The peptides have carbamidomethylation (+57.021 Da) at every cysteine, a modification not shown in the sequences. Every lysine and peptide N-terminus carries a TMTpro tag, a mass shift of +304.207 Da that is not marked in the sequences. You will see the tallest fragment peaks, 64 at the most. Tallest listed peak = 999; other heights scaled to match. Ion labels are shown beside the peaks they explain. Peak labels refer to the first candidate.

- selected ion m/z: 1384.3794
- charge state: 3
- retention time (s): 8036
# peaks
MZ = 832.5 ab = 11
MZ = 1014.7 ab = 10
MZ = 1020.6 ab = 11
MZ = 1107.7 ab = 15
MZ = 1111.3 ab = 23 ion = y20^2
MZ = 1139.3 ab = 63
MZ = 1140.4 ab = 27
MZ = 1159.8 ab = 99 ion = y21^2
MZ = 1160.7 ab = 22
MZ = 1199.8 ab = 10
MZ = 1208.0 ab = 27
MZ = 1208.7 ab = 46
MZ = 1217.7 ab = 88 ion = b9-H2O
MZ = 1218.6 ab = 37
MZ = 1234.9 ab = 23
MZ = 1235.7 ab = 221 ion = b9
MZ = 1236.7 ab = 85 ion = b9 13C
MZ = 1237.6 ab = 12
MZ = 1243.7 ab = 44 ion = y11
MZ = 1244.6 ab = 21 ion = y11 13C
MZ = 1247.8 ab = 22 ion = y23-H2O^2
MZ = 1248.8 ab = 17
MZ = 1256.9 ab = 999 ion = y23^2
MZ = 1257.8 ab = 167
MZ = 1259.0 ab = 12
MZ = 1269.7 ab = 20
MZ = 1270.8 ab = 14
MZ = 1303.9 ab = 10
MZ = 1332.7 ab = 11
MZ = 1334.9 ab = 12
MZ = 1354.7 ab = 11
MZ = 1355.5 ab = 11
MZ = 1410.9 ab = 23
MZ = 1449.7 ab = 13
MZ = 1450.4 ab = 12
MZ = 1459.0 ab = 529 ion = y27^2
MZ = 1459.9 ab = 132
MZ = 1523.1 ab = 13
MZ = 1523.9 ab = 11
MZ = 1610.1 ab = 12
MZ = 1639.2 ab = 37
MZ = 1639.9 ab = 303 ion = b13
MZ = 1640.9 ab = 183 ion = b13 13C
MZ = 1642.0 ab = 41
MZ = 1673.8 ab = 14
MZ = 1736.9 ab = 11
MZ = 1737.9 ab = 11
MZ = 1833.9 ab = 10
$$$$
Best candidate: ALDEVTSSQPPPLPPPPPPAQETQEPSPILDSEETR (0.90)
Modified residues: only the fixed ones
Mass error: +5.9 ppm
Matched intensity: 74%
Cleavages seen: 5 of 35
Taxon: Homo sapiens
Precursor neutral mass: 4150.116 Da
Residues the ladder does not order: A1-Q9, P10-L13, P17-E25, P26-R36

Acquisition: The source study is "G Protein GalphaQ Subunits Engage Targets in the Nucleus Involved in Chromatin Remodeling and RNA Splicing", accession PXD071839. Origin (species): Homo sapiens. Recorded for this sample: strain: HEK293A; material: cells; extract: streptavidin pulldown of biotinylated proteins; multiplexed conditions: Galphaq(Q209L)-TurboID, Galphaq(wild type)-TurboID, TurboID-CaaX control. The digestion used trypsin. Instrument and fragmentation method: Orbitrap Fusion, CID. Fragment masses are of low resolution, good to about 0.5 m/z.